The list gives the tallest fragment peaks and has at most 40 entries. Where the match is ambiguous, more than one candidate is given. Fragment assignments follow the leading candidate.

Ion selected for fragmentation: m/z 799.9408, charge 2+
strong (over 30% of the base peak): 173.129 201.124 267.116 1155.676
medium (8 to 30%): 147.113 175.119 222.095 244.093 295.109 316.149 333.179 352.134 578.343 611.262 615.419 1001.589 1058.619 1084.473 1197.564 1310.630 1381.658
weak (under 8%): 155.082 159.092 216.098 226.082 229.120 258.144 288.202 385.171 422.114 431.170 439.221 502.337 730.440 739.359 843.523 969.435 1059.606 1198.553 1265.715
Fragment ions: 155.082: internal-PG; 173.129: a2; 175.119: y1; 201.124: b2; 216.098: internal-GGT; 229.120: internal-LD; 244.093: internal-DQ; 288.202: y2; 316.149: b3; 502.337: y4; 578.343: y11 2+; 615.419: y5; 730.440: y6; 843.523: y7; 1001.589: y9; 1058.619: y10; 1155.676: y11; 1265.715: y12-H2O
Proposed sequence: SLDQPGGTLDLTLIR (confidence 0.99)
Explained intensity: 61% | Cleavages seen: 11 of 14 | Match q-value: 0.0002 | Source protein: Transcription intermediary factor 1-beta (TRIM28, Q13263) | Location: 730-744 | Termini: one end was not made by the enzyme

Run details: Species sampled: Homo sapiens. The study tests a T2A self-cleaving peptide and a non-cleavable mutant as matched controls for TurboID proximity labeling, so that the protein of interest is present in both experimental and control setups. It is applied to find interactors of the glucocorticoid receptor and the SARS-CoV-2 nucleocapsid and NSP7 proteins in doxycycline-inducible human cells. Sample conditions: material: cells; extract: streptavidin pull-down of biotinylated proteins. The sample was digested using trypsin. Run on Q Exactive HF. Fragment peaks have been charge-reduced to 1+ wherever their charge could be determined.